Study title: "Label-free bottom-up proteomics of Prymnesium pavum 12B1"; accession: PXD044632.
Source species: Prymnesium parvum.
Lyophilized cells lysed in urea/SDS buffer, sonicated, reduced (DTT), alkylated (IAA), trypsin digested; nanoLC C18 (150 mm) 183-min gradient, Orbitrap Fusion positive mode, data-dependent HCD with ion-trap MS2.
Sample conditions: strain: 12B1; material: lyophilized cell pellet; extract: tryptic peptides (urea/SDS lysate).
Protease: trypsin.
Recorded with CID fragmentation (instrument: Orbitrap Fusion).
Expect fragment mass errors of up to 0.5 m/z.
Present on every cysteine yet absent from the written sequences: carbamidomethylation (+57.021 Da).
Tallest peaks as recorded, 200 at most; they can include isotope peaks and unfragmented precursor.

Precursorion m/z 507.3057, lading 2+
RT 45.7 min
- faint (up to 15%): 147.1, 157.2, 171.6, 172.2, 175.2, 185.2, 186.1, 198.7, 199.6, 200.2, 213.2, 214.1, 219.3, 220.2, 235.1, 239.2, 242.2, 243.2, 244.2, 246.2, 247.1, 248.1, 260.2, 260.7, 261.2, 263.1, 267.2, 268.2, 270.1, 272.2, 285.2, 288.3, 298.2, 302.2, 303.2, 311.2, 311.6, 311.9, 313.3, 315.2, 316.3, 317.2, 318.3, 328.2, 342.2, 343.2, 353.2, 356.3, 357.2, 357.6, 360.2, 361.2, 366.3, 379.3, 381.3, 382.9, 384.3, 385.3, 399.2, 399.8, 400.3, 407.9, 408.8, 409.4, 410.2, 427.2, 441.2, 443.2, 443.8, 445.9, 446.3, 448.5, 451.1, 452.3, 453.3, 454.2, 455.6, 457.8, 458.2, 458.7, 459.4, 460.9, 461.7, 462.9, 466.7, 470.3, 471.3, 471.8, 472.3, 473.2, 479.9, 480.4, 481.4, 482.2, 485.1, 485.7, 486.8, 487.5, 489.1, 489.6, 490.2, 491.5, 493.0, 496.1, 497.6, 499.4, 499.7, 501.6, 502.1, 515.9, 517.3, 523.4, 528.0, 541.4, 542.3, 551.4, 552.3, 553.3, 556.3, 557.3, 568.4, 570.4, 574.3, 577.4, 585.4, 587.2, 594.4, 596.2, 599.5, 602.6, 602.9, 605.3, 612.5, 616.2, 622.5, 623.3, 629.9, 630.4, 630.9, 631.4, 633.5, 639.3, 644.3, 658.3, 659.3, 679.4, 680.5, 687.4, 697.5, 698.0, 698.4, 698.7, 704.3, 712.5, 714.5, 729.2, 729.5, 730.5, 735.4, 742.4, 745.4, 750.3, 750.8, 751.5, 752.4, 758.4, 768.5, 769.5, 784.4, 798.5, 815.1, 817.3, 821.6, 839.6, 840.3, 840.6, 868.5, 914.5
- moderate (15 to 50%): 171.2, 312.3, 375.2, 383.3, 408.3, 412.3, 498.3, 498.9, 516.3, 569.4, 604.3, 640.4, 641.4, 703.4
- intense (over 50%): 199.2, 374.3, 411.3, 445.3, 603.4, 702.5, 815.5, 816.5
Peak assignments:
175.2  y1 +R
246.2  y2 +A
317.2  y3 +A
374.3  y4 +G
445.3  y5 +A
516.3  y6 +A
603.4  y7 +S
702.5  y8 +V
815.5  y9 +L
408.3  y9^2
199.2  b2 +VV
312.3  b3 +L
411.3  b4 +V
569.4  b6 +SA
640.4  b7 +A
697.5  b8 +G
768.5  b9 +A
839.6  b10 +A
480.4  b5-H2O
551.4  b6-H2O
622.5  b7-H2O
171.2  a2
383.3  a4
541.4  a6
375.2  y4 iso1
412.3  b4 iso1
481.4  b5-H2O iso1
517.3  y6 iso1
552.3  b6-H2O iso1
570.4  b6 iso1
604.3  y7 iso1
623.3  b7-H2O iso1
641.4  b7 iso1
703.4  y8 iso1
769.5  b9 iso1
816.5  y9 iso1
Peptide matches:
1) VVLVSAAGAAR (99%)
Modified residues: none
Elemental formula: C44H80N14O13
Calculated monoisotopic mass: 1012.6029 Da
Precursor mass error: -6.0 ppm
Backbone bonds with an ion: 9 of 10
Taxon: Prymnesium parvum
Neutral mass: 1012.597 Da
Residues whose order the peaks leave open: none